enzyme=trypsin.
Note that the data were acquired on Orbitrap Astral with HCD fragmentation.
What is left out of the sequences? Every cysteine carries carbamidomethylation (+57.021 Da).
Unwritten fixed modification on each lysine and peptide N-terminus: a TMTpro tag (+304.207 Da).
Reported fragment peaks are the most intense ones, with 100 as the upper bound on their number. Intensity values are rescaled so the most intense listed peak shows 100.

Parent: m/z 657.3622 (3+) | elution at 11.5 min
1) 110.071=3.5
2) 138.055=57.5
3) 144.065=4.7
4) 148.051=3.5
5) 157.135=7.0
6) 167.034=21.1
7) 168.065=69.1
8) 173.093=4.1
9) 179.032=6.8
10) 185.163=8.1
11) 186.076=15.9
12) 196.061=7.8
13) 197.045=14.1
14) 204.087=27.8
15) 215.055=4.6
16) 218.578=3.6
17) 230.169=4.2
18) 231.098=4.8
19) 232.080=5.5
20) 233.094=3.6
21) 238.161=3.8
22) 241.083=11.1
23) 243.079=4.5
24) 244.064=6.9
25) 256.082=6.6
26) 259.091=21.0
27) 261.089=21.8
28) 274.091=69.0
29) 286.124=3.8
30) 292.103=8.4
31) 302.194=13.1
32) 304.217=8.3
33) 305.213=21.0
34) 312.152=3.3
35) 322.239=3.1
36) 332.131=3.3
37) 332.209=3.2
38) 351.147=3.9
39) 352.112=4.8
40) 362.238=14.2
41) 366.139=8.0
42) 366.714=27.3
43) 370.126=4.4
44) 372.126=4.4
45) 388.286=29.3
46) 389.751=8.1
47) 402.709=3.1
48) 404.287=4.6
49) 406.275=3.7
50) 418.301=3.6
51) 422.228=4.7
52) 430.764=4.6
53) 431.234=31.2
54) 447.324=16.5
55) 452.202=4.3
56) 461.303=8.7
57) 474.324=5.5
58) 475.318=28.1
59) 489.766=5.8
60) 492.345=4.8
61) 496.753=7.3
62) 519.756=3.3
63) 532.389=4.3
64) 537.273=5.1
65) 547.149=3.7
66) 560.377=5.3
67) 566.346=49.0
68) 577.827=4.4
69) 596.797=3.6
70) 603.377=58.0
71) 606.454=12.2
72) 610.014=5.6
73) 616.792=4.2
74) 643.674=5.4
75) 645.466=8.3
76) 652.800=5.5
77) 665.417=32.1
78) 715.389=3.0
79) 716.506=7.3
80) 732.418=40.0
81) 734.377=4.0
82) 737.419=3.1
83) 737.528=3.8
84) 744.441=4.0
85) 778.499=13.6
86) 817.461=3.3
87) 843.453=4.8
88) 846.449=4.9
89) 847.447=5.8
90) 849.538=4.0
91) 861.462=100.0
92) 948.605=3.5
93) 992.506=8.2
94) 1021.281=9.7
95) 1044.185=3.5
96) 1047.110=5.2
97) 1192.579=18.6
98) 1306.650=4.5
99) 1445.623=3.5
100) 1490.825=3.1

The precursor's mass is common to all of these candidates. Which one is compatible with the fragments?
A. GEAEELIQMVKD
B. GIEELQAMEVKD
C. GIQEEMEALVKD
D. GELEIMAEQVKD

GIQEEMEALVKD (C).

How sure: firm
Labelled peaks: 305.213 = tag ion, 362.238 = b1, 389.751 = y4^2+, 447.324 = a2, 475.318 = b2, 566.346 = y2, 603.377 = b3, 665.417 = y3, 715.389 = b4-NH3, 732.418 = b4, 778.499 = y4, 843.453 = b5-H2O, 849.538 = y5, 861.462 = b5, 992.506 = b6, 1192.579 = b8